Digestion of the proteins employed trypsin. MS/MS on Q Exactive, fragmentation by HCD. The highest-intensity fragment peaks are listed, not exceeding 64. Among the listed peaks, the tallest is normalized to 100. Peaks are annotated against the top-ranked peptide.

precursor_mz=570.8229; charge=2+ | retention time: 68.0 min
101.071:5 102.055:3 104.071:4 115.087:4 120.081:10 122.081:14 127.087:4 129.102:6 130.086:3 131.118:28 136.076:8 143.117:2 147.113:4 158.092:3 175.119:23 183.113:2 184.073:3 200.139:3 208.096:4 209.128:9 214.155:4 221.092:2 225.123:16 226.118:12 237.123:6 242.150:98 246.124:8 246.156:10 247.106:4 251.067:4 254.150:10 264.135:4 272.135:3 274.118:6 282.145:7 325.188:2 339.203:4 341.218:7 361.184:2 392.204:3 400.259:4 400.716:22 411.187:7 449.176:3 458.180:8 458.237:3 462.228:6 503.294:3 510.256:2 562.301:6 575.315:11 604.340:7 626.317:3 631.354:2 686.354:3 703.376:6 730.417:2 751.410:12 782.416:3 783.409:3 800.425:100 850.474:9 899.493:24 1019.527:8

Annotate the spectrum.
101.071 = imm. Q; 158.092 = y1-NH3; 175.119 = y1; 214.155 = a2; 225.123 = b2-NH3; 226.118 = int(PQ); 242.150 = b2; 272.135 = y2-H2O; 325.188 = int(QVP); 339.203 = int(PQL); 341.218 = b3; 361.184 = y3; 392.204 = y7-NH3^2+; 400.716 = y7^2+; 462.228 = y4; 575.315 = y5; 626.317 = int(PQLTAD); 703.376 = y6; 782.416 = y7-H2O; 800.425 = y7; 899.493 = y8

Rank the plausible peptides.
1) LQVPQLTADR (confident)

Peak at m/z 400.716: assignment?
You are looking at y7^2+ at m/z 400.716, which corresponds to the last 7 residues (PQLTADR), charge 2+.